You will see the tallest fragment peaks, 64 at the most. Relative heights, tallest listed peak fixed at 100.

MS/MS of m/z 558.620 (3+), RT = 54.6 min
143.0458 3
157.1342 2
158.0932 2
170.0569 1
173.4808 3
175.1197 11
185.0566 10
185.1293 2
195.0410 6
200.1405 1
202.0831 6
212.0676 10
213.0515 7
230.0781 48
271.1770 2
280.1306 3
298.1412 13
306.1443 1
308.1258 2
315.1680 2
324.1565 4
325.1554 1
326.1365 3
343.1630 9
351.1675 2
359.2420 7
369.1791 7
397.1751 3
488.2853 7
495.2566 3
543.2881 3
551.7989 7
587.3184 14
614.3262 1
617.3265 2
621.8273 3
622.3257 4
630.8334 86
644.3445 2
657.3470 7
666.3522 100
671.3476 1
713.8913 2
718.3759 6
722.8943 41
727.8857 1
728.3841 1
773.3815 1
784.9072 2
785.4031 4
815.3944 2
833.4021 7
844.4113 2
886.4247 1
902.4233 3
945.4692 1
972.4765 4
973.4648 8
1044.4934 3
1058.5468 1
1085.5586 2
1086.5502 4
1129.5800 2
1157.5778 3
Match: DNLASALRDTEEALR (confident)
Modified residues: none; Elemental formula: C68H116N22O27; Matched intensity: 81%; Cleavages seen: 12 of 14; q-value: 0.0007; Protein match: Paramyosin (MEDL_24660, A0A8S3RM96); Order not fixed by the main ion series: D1-N2, A13-L14
Interpreted peaks:
* 157.1342 = internal LA-CO
* 158.0932 = y1-NH3
* 175.1197 = y1
* 185.1293 = internal LA
* 202.0831 = a2
* 212.0676 = b2-H2O
* 213.0515 = b2-NH3
* 230.0781 = b2
* 271.1770 = y2-NH3
* 315.1680 = a3
* 325.1554 = b3-H2O
* 326.1365 = b3-NH3
* 343.1630 = b3
* 359.2420 = y3
* 397.1751 = b4-NH3
* 488.2853 = y4
* 495.2566 = y8²⁺
* 543.2881 = y9-NH3²⁺
* 551.7989 = y9²⁺
* 587.3184 = y10²⁺
* 617.3265 = y5
* 621.8273 = y11-H2O²⁺
* 622.3257 = y11-NH3²⁺
* 630.8334 = y11²⁺
* 657.3470 = y12-H2O²⁺
* 666.3522 = y12²⁺
* 713.8913 = y13-H2O²⁺
* 718.3759 = y6
* 722.8943 = y13²⁺
* 815.3944 = y7-H2O
* 833.4021 = y7
* 972.4765 = y8-NH3
* 1085.5586 = y9-NH3

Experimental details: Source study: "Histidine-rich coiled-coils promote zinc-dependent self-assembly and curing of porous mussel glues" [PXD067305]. Organism: Mytilus edulis. The protein sample was treated with trypsin for digestion. Spectra were acquired on Orbitrap Fusion.